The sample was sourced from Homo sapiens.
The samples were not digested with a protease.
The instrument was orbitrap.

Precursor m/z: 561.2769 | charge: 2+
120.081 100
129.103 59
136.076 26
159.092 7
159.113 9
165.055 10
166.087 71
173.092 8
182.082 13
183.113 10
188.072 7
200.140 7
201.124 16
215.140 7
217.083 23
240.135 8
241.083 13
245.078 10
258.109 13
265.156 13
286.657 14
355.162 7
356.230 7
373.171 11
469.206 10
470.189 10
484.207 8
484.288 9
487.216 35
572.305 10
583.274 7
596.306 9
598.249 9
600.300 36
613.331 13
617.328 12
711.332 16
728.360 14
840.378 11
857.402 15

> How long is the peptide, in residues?
Its length is 9 residues.

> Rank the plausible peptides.
DEKNIQEVF [99%]

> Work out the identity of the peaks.
F immonium	120.081
y1	166.087
a2	217.083
b2	245.078
int(QE)	258.109
y2	265.156
b3-18	355.162
int(KNI)	356.230
b3	373.171
b4-18	469.206
b4-17	470.189
int(KNIQ)	484.288
b4	487.216
a5	572.305
b5-17	583.274
b5	600.300
y5-18	617.328
b6-17	711.332
b6	728.360
b7-17	840.378
b7	857.402

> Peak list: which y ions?
y1 and y2.

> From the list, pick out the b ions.
b2, b3, b4, b5, b6 and b7.

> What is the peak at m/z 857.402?
m/z 857.402 is due to b7, that is, the first 7 residues (DEKNIQE), charge 1+.